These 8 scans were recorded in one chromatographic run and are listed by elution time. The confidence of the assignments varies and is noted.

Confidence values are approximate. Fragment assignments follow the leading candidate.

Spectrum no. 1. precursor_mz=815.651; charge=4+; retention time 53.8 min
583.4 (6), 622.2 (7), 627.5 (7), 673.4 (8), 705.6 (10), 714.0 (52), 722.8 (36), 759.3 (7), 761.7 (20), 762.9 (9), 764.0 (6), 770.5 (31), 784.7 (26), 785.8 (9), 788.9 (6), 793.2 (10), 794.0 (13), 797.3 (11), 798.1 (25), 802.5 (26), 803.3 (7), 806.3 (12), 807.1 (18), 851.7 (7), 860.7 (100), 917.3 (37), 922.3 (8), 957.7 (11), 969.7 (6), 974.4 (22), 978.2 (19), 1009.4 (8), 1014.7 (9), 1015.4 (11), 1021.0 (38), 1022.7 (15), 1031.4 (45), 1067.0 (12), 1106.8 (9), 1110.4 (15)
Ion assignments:
ion	m/z
y(13) 2+	759.3
y(15) 2+	860.7
y(16) 2+	917.3
y(17) 2+	974.4
y(18) 2+	1031.4
y(19) 2+	1067.0
b(6)	583.4
b(9)	969.7
y(28) 3+ or b(20)-H2O 2+	1021.0
y(20) 2+ or b(11)-NH3	1110.4
Best hit: AQQAAIKEEASANN[Deamidated]LSDTSQEAQEIQEAKR
Confidence: 0.15
Runners-up: AQQAAIKEEASANNLSDTSQ[Deamidated]EAQEIQEAKR [0.15]; AQQAAIKEEASANNLSDTSQEAQEIQEAKR with an M+1 precursor [0.15]; AQQAAIKEEASANNLSDTSQEAQEIQ[Deamidated]EAKR [0.15]

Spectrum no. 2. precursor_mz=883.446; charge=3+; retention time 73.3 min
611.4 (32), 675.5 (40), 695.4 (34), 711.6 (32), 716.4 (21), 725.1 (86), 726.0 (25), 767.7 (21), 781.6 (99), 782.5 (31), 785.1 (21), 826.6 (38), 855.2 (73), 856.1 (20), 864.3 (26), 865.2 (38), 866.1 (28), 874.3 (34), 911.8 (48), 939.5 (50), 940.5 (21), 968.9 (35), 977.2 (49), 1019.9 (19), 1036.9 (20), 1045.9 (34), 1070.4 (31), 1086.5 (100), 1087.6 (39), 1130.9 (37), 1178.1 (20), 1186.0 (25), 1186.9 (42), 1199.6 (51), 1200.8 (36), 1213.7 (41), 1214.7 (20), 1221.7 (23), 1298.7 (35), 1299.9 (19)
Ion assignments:
ion	m/z
y(6)	711.6
y(7)	826.6
y(8)	939.5
y(9)	1086.5
y(10)	1199.6
y(11)	1298.7
y(14) 2+	864.3
y(17) 2+	1045.9
b(6)	695.4
b(10)	1221.7
b(10) 2+	611.4
b(17) 2+	1019.9
b(18) 2+	1070.4
b(20) 2+	1178.1
y(20)-H2O 2+	1186.0
b(12)-H2O 2+	716.4
y(8) 13C	940.5
y(9) 13C	1087.6
y(10) 13C	1200.8
y(11) 13C	1299.9
Best hit: MKQGIHPEYHQ[Deamidated]VIFLDTTTNFK
Confidence: 0.50
Runners-up: MKQGIHPEYHQVIFLDTTTNFK with an M+1 precursor [0.30]

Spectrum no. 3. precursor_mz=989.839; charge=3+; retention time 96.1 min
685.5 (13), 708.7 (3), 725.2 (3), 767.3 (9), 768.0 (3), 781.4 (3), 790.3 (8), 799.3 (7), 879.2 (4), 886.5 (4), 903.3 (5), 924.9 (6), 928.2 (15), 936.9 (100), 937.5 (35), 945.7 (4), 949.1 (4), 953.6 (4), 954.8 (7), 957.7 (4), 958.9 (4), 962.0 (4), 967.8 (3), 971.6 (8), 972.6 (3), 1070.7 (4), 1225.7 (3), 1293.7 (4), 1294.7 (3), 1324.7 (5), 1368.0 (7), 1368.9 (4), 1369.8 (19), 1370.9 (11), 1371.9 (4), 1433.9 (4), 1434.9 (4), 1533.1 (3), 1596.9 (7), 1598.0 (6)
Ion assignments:
ion	m/z
y(8)	886.5
y(10)	1070.7
y(13)	1369.8
y(13) 2+	685.5
y(14) 2+	767.3
b(15)	1433.9
b(16)	1596.9
b(16) 2+	799.3
b(27) 2+	1368.0
b(16)-H2O 2+	790.3
y(13) 13C	1370.9
b(15) 13C	1434.9
b(16) 13C	1598.0
Best hit: IHAGSVGIANNQTGLYPSDSPGGWQIIGR with an M+2 precursor
Confidence: 0.55

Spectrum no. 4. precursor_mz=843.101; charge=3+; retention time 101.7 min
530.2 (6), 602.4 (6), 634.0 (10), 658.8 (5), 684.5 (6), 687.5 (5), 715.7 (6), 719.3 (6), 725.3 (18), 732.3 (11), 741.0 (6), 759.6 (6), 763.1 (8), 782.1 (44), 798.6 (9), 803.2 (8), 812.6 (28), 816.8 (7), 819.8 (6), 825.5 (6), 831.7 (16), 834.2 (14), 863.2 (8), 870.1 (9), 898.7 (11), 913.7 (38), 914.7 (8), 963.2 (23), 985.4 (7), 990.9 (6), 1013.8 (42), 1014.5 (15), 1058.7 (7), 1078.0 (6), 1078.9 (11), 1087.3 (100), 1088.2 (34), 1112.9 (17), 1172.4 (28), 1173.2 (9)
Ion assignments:
ion	m/z
y(4)	530.2
y(6)	732.3
y(10) 2+	602.4
y(11) 2+	658.8
y(12) 2+	715.7
y(13) 2+	812.6
y(14) 2+	870.1
y(15) 2+	913.7
y(16) 2+	963.2
y(17) 2+	1013.8
y(18) 2+	1087.3
y(18) 3+	725.3
y(20) 2+	1172.4
y(20) 3+	782.1
b(13) 2+	741.0
b(14) 2+	798.6
b(15) 2+	863.2
b(16) 2+	898.7
b(20) 2+	1112.9
y(18)-H2O 2+	1078.0
b(7)-H2O	684.5
Best hit: ALGIFTVSDH[Carbamidomethyl]ILRDEATTPEER
Confidence: 0.70

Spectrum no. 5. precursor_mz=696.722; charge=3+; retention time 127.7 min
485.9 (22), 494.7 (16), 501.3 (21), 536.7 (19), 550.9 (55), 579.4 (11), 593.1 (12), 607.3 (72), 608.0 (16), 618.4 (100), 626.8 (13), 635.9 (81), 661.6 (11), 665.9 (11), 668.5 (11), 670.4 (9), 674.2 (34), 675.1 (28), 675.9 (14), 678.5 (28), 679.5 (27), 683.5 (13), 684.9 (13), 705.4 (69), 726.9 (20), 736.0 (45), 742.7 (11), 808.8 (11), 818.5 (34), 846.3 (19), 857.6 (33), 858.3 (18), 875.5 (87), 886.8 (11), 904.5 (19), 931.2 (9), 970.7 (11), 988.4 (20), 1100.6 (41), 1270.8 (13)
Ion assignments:
ion	m/z
y(5)	618.4
y(6)	705.4
y(7)	818.5
y(8)	875.5
y(9) 2+	494.7
y(11) 2+	593.1
b(7)	904.5
b(8) 2+	501.3
b(9)	1100.6
b(9) 2+	550.9
b(10) 2+	607.3
b(11)	1270.8
b(11) 2+	635.9
b(13) 2+	736.0
b(15) 2+	858.3
y(9)-H2O 2+	485.9
b(12)-H2O 2+	683.5
b(13)-H2O 2+	726.9
Best hit: [Carbamidomethyl]-IFKETIDPVIGLSPFQAR
Confidence: 0.20
Runners-up: IFK[Carbamidomethyl]ETIDPVIGLSPFQAR [0.10]; IFKETID[Carbamidomethyl]PVIGLSPFQAR [0.05]

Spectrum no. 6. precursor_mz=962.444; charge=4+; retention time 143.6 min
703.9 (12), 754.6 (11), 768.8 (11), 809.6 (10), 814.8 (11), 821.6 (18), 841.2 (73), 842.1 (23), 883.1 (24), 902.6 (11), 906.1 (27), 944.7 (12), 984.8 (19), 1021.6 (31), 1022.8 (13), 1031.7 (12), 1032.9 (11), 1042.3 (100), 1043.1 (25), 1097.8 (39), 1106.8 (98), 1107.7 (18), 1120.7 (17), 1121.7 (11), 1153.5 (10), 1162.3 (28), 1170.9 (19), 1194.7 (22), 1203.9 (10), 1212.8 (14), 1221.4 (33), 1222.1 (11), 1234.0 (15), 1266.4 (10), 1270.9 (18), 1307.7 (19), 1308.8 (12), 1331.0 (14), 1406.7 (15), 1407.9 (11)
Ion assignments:
ion	m/z
y(13) 2+	841.2
y(16) 2+	984.8
y(17) 2+	1042.3
y(18) 2+	1106.8
y(19) 2+	1170.9
y(20) 2+	1221.4
y(21) 2+	1270.9
b(8)	902.6
b(9)	1031.7
b(10)	1194.7
b(11)	1307.7
b(12)	1406.7
b(12) 2+	703.9
b(13) 2+	754.6
b(15) 2+	883.1
b(11) 13C	1308.8
b(12) 13C	1407.9
Best hit: DKSELTDIEYIVTQEN[Deamidated]GTEPPFMNEYWNHFAK
Confidence: 0.25
Runners-up: DKSELTDIEYIVTQENGTEPPFMN[Deamidated]EYWNHFAK [0.25]; DKSELTDIEYIVTQENGTEPPFMNEYWN[Deamidated]HFAK [0.25]

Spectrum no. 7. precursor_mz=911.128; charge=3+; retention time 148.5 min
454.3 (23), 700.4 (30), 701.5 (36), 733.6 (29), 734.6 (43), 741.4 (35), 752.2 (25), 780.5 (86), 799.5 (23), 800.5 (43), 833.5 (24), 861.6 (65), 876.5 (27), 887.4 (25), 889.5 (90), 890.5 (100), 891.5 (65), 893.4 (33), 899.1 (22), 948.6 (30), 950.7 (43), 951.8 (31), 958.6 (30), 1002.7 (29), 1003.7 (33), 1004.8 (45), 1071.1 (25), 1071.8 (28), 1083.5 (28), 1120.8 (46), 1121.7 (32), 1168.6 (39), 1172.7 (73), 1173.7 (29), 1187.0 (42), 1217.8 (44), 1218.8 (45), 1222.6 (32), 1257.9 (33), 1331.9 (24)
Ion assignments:
ion	m/z
y(9)	861.6
y(10)	948.6
y(12)	1120.8
y(16) 2+	752.2
y(17) 2+	780.5
y(19) 2+	887.4
y(22) 2+	1083.5
y(24) 2+	1168.6
b(5)	454.3
b(9)	958.6
b(10)	1071.8
b(11)	1172.7
b(24) 2+	1187.0
b(25) 2+	1222.6
b(26) 2+	1257.9
y(12) 13C	1121.7
b(11) 13C	1173.7
Best hit: [Delta:H(2)C(2)]-AGIEGLDEFLTGPTAIATSSEDAVAAAK
Confidence: 0.40

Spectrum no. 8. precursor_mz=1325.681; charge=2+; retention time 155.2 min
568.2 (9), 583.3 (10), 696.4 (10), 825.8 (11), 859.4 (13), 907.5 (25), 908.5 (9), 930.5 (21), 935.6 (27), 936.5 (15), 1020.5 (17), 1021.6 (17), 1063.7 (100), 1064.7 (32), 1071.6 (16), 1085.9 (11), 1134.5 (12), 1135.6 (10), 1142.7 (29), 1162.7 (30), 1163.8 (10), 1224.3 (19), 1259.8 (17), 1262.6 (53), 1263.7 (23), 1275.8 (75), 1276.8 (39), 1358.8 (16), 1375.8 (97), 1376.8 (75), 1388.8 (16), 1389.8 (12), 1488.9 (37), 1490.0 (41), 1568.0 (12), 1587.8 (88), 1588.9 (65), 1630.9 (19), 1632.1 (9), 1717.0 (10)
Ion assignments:
ion	m/z
y(8)	935.6
y(9)	1063.7
y(10)	1162.7
y(11)	1275.8
y(12)	1388.8
y(14)	1630.9
b(7)	907.5
b(8)	1020.5
b(9)	1134.5
b(10)	1262.6
b(11)	1375.8
b(12)	1488.9
b(13)	1587.8
b(18) 2+	1085.9
b(11)-NH3	1358.8
b(7) 13C	908.5
y(8) 13C	936.5
y(9) 13C	1064.7
b(9) 13C	1135.6
y(10) 13C	1163.8
b(10) 13C	1263.7
y(11) 13C	1276.8
b(11) 13C	1376.8
y(12) 13C	1389.8
b(12) 13C	1490.0
b(13) 13C	1588.9
y(14) 13C	1632.1
Best hit: [Carbamidomethyl]-MSQVFQEINQIIVKPLDEIYAD
Confidence: 0.35

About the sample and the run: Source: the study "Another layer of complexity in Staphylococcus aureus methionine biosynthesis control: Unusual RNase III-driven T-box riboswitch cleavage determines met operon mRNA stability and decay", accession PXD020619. Organism: Staphylococcus aureus subsp. aureus str. Newman. The study examines how a T-box riboswitch and RNase III/RNase J-mediated RNA decay control the methionine biosynthesis operon metICFE-mdh in Staphylococcus aureus. For proteomics, bacteria grown in chemically defined medium without methionine were given methionine and sampled over time, both for label-free protein quantification and for protein half-life determination by a SILAC-style heavy/light arginine and lysine medium switch. Sample conditions: strain: Newman; material: cells; medium: chemically defined medium without methionine; treatment: methionine addition after methionine deprivation; dose: 10 mM methionine; time: 240 min after methionine addition; method: Orbitrap Elite, label-free. Peptides were produced with trypsin as the protease. Precursor fragmentation: CID. Fragment m/z values are accurate only to about 0.5.